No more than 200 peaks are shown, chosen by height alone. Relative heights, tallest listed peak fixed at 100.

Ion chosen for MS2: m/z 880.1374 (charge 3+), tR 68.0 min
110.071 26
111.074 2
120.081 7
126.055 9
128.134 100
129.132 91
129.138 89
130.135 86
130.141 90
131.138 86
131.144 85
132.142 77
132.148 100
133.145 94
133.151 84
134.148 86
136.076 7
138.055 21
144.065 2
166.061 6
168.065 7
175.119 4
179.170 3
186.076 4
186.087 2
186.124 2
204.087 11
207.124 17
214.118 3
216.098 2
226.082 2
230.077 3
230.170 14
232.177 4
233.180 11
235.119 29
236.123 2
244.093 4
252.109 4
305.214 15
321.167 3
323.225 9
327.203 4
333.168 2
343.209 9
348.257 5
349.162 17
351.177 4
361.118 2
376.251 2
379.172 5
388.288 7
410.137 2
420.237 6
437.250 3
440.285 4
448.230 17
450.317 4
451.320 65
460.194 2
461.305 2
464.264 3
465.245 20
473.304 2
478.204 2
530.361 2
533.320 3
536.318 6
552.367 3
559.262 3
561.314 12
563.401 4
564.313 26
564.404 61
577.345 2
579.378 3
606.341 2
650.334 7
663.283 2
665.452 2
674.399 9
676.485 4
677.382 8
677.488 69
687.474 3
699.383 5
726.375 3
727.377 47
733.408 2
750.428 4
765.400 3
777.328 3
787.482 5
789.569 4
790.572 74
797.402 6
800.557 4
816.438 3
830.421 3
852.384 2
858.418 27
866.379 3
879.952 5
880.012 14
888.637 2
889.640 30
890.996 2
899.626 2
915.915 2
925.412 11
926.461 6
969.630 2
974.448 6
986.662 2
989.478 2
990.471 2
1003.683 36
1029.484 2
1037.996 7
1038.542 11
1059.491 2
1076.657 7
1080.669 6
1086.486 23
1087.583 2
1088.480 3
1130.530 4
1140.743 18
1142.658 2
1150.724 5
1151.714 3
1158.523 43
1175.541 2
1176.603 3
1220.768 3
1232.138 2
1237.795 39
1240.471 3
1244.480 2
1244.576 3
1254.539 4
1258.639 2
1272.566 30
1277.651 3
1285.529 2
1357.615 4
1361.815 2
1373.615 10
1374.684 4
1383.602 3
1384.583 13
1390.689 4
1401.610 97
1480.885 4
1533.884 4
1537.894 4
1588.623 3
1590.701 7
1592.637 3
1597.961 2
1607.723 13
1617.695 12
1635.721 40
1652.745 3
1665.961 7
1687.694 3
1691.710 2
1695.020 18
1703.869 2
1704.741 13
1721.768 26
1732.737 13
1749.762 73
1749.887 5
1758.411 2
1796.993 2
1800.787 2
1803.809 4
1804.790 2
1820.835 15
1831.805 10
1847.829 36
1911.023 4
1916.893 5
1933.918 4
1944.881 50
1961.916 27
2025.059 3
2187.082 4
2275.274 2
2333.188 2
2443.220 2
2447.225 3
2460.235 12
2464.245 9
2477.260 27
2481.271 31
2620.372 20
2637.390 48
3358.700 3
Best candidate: (+304.21)-C(+57.02)VYMDNANEPHNVIILK(+304.21) (confidence 99%)
Formula: C104[13C]14H190N26[15N]4O33S2
Theoretical neutral mass: 2637.3904 Da
Mass error: -0.0 ppm
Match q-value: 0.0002
Source protein: Zinc finger ZZ-type and EF-hand domain containing 1 (Zzef1, D3ZG78)
Protein's organism: Rattus norvegicus
Precursor neutral mass: 2637.390 Da
Residues whose order the peaks leave open: N6-A7
Peak labels: H immonium = 110.071, H immonium+i = 111.074, reporter ion = 128.134, reporter ion = 129.132, reporter ion = 129.138, reporter ion = 130.135, reporter ion = 130.141, reporter ion = 131.138, reporter ion = 131.144, reporter ion = 132.142, reporter ion = 132.148, reporter ion = 133.145, reporter ion = 133.151, reporter ion = 134.148, Y immonium = 136.076, internal-NA = 186.087, internal-NV-CO = 186.124, internal-PH-CO = 207.124, internal-NV = 214.118, internal-NE-CO = 216.098, internal-NE-H2O = 226.082, internal-DN = 230.077, internal-PH = 235.119, internal-PH+i = 236.123, internal-NE = 244.093, internal-HN = 252.109, whole tag = 305.214, internal-NVI = 327.203, internal-PHN = 349.162, internal-HNV = 351.177, internal-MDN = 361.118, internal-YMD = 410.137, a1 = 437.250, internal-NVII = 440.285, internal-PHNV = 448.230, y1 = 451.320, internal-HNVI = 464.264, b1 = 465.245, internal-NEPH = 478.204, a2 = 536.318, internal-PHNVI = 561.314, b2 = 564.313, y2 = 564.404, internal-PHNVII = 674.399, y3 = 677.488, a3 = 699.383, b3 = 727.377, y4 = 790.572, a4 = 830.421, b4 = 858.418, b12-H2O^2 = 866.379, y5 = 889.640, y13^2 = 890.996, b13-H2O^2 = 915.915, y6-NH3 = 986.662, y6 = 1003.683, b15-NH3^2 = 1029.484, b15^2 = 1037.996, y16^2 = 1087.583, a7 = 1130.530, y7 = 1140.743, b7 = 1158.523, y8-NH3 = 1220.768, y8 = 1237.795, a8 = 1244.576, b8 = 1272.566, a9 = 1373.615, b9-H2O = 1383.602, b9-NH3 = 1384.583, b9 = 1401.610, y10 = 1480.885, a11 = 1607.723, b11 = 1635.721, y12 = 1665.961, a12 = 1721.768, b12-NH3 = 1732.737, b12 = 1749.762, b13-NH3 = 1831.805, a14 = 1933.918, b14-NH3 = 1944.881, b14 = 1961.916

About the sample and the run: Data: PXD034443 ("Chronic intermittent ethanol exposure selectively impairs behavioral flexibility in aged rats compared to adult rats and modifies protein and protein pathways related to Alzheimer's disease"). The biological material was derived from Rattus norvegicus. The sample: material: hippocampus; time: aged (70 weeks old at start); tmt mix: ethanol gavage and water gavage rats; fraction: 4. The protein sample was treated with trypsin for digestion. The spectra were recorded on Q Exactive HF.